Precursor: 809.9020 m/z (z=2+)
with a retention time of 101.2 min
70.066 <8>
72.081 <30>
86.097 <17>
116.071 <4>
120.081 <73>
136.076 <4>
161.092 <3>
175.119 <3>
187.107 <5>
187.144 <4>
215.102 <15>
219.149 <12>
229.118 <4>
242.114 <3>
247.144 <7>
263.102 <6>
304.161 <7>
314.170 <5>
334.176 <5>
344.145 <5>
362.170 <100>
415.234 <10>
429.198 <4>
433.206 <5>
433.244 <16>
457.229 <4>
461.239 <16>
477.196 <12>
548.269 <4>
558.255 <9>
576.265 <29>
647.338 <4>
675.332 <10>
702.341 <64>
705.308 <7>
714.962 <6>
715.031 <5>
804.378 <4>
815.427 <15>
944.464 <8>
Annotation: {"y1": 175.12, "y2": 304.16, "y3": 433.21, "y6": 702.34, "y7": 815.43, "y8": 944.46, "b2": 215.10, "b3": 362.17, "b4": 461.24, "b5": 576.27, "b6": 675.33, "b7": 804.38, "b5-H2O": 558.26, "a2": 187.11, "a3": 334.18, "a4": 433.24, "a5": 548.27, "a6": 647.34, "int. FV-CO": 219.15, "int. VE": 229.12, "int. FV": 247.14, "int. DF": 263.10, "int. VDV": 314.17, "int. DVE": 344.15, "int. DVEL": 457.23, "int. DFVD": 477.20, "imm. P": 70.07, "imm. V": 72.08, "imm. L/I": 86.10, "imm. F": 120.08}
Peptide matches:
* VDFVDVELPTAEER: 0.99
Modified residues: none | Molecular formula: C71H111N17O26 | Theoretical neutral mass: 1617.7886 Da | Precursor mass error: +0.5 ppm | Bond coverage: 10 of 13 | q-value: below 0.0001 | From protein: glutamine--fructose-6-phosphate transaminase (isomerizing) (CNAG_01164, J9VNJ0) | Location: 225-238 | Protein's organism: Cryptococcus neoformans

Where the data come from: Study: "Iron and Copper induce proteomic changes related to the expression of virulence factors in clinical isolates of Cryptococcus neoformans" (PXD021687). The sample originates from Cryptococcus neoformans VNI. Recorded for this sample: strain: clinical isolate 2807 (VNI); material: cytoplasmic protein extract of yeast cells; medium: minimal medium. Cleaved with trypsin. MS used: Q Exactive HF.